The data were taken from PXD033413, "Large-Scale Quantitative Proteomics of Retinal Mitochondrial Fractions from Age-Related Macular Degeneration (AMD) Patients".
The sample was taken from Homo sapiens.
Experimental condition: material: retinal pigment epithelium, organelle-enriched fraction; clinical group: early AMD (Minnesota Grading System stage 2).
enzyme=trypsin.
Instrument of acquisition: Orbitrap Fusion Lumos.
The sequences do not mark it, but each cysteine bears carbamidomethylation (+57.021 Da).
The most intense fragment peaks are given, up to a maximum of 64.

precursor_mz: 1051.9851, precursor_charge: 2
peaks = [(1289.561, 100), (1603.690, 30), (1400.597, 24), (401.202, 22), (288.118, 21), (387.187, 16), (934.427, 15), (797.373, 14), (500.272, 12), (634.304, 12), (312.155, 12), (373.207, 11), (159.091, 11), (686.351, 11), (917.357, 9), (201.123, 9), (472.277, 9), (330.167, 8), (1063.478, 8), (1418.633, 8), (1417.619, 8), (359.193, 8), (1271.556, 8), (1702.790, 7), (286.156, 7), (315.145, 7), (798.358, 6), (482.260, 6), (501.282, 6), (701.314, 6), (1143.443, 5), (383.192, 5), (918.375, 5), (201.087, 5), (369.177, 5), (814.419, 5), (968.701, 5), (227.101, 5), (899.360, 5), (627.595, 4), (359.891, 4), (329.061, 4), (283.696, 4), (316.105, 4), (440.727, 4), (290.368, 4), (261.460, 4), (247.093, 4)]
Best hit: LSEAVWQPEEHYSSSPEK
Est. probability: 99%
PTMs: none; Theoretical neutral mass: 2101.9593 Da; Explained intensity: 81%; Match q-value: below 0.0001; From protein: DmX-like protein 1 (DMXL1, Q9Y485); Neutral mass: 2101.956 Da; Stretches of unproven order: L1-S2, P8-E9, P16-K18
Assigned peaks:
- 159.091: W immonium
- 201.087: internal-EA
- 201.123: b2
- 227.101: internal-PE
- 286.156: internal-VW
- 288.118: internal-SEA
- 312.155: b3-18
- 315.145: internal-WQ
- 330.167: b3
- 373.207: y3
- 383.192: b4-18
- 387.187: internal-SEAV
- 401.202: b4
- 472.277: a5
- 482.260: b5-18
- 500.272: b5
- 634.304: y6
- 686.351: b6
- 797.373: y7
- 814.419: b7
- 934.427: y8
- 1063.478: y9
- 1271.556: y11-18
- 1289.561: y11
- 1400.597: y12-17
- 1417.619: y12
- 1418.633: y12 isotope
- 1603.690: y13
- 1702.790: y14